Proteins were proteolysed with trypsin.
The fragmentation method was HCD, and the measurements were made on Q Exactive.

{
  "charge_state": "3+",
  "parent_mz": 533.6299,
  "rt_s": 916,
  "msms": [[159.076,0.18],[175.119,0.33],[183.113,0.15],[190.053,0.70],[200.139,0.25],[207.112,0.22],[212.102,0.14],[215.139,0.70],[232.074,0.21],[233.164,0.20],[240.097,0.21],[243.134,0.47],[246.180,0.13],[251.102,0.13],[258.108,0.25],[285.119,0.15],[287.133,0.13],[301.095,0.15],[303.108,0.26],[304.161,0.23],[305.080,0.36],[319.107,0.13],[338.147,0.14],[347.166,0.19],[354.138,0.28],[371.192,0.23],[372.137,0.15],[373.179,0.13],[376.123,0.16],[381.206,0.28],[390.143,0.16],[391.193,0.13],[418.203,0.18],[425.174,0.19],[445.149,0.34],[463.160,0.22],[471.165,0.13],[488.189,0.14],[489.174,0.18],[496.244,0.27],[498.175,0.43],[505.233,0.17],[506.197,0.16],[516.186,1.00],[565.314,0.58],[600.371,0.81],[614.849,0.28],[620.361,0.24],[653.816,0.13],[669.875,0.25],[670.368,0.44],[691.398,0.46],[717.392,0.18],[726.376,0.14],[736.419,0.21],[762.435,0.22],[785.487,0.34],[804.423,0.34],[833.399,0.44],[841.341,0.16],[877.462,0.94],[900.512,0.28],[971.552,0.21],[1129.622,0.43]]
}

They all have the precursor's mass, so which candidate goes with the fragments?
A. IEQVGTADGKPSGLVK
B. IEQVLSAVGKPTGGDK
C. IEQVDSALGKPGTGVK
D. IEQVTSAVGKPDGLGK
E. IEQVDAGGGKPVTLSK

Result: A, IEQVGTADGKPSGLVK. Tally of matched b and y ions: 10 for A, 6 for B, 6 for C, 5 for D and 5 for E.

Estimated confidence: firm
Fragment assignments: 215.139 -> a2+, 243.134 -> b2+, 246.180 -> y2+, 371.192 -> b3+, 565.314 -> y12++, 600.371 -> y6+, 614.849 -> y13++, 669.875 -> y14-H2O++, 670.368 -> y14-NH3++, 785.487 -> y8+, 900.512 -> y9+, 971.552 -> y10+, 1129.622 -> y12+